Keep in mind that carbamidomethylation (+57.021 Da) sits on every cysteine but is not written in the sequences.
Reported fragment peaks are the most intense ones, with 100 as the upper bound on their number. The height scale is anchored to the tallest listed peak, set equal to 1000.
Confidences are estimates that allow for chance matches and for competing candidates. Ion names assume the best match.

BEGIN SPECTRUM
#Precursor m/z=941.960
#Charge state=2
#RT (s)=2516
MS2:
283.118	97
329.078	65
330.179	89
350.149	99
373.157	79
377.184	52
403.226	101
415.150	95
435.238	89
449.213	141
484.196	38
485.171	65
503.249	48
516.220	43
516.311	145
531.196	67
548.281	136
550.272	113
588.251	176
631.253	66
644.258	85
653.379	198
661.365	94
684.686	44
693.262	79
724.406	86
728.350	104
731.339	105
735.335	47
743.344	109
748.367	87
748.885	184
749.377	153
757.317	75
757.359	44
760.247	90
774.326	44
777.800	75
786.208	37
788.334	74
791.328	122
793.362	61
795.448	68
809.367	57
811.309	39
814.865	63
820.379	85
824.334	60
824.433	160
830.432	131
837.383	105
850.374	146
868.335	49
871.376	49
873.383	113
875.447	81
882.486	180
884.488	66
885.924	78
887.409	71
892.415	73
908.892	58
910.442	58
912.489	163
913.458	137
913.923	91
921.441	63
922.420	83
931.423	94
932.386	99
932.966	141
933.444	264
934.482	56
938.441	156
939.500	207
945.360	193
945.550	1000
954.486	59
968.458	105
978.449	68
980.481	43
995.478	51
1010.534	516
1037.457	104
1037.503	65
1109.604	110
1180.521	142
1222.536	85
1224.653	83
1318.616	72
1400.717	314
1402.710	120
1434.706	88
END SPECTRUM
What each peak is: y3 (403.226), y4 (516.311), y5 (653.379), y6 (724.406), y14 2+ (748.885), b8 (774.326), y7 (795.448), b9 (873.383), y8 (882.486), p-H2O 2+ (932.966), p-NH3 2+ (933.444), y9 (1010.534), y10 (1109.604)
First choice: LSADSDANVQSAAHLLDR
Certainty: 90%
Other possibilities: none found
Elemental formula: C77H127N25O30
Share of listed intensity explained: 21%
Bond coverage: 9 of 17
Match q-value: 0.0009
Neutral mass: 1881.905 Da

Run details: Sampled organism(s): Arabidopsis thaliana. Conditions of this sample: extract: IgG bead affinity purification, in-gel tryptic digest. Protein cleavage by trypsin. Run on maXis.